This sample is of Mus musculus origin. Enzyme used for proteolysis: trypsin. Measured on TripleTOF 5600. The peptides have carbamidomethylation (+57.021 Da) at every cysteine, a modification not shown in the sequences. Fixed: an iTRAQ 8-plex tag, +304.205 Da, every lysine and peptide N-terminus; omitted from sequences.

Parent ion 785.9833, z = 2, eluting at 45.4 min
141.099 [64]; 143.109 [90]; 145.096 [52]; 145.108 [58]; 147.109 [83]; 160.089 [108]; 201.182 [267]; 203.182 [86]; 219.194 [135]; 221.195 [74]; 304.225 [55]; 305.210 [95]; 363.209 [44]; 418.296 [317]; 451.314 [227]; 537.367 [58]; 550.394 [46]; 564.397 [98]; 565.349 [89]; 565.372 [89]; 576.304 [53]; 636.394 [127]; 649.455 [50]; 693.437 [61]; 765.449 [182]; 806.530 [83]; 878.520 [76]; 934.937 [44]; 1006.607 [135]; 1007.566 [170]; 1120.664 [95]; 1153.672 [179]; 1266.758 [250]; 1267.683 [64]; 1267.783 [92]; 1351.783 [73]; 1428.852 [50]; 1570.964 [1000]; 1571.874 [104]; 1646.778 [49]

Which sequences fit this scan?
LFAELEIK
Probability correct: 0.99
Lower-ranked matches: none found

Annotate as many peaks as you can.
305.210  cleaved tag
418.296  b1
451.314  y1
537.367  a2
564.397  y2
565.372  b2
636.394  b3
693.437  y3
765.449  b4
806.530  y4
878.520  b5
1006.607  y6
1007.566  b6
1120.664  b7
1153.672  y7
1570.964  prec

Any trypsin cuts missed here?
It has none.